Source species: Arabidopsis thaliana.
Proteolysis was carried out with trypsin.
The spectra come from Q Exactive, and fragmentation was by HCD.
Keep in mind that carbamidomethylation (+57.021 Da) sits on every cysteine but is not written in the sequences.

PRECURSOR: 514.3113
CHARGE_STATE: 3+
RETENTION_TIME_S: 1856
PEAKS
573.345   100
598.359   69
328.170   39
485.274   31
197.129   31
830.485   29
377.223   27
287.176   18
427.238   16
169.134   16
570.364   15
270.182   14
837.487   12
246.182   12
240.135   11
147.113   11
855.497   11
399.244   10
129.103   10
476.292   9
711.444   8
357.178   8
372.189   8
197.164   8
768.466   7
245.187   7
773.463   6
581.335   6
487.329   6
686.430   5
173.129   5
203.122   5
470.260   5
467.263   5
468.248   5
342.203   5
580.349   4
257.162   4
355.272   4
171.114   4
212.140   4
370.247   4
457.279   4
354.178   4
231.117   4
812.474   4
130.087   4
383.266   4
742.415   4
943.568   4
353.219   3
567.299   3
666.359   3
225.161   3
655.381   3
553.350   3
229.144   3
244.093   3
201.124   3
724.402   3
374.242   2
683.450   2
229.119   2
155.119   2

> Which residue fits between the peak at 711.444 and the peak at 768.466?
The interval measures 57.022 and matches glycine (G), residue mass 57.021.

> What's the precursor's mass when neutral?
Mass (neutral) 1539.912 Da, computed as (m/z − 1.00728) × 3.

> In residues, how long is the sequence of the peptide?
14 residues long.

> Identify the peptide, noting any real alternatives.
KQDILIGSIPVMVK, secure, 99%

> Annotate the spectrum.
147.113 y1; 246.182 y2; 377.223 y3; 476.292 y4; 573.345 y5; 287.176 y5++; 686.430 y6; 773.463 y7; 830.485 y8; 943.568 y9; 257.162 b2; 372.189 b3; 485.274 b4; 598.359 b5; 711.444 b6; 768.466 b7; 855.497 b8; 129.103 y1-H2O; 130.087 y1-NH3; 812.474 y8-H2O; 240.135 b2-NH3; 354.178 b3-H2O; 467.263 b4-H2O; 468.248 b4-NH3; 580.349 b5-H2O; 581.335 b5-NH3; 837.487 b8-H2O; 457.279 a4; 570.364 a5; 683.450 a6; 169.134 internal PV-CO; 171.114 internal IG; 173.129 internal SI-CO; 197.129 internal PV; 201.124 internal SI; 203.122 internal VM-CO; 229.119 internal DI; 231.117 internal VM; 244.093 internal QD; 328.170 internal PVM; 342.203 internal DIL; 357.178 internal QDI; 427.238 internal PVMV; 470.260 internal QDIL

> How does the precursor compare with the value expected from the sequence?
The error is +4.0 ppm relative to the theoretical m/z of 514.3092.

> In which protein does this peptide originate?
DNA-directed RNA polymerase D subunit 2b (NRPD2b, Q9LV32), residues 114 to 127; it is shared, with other genes numbering 5.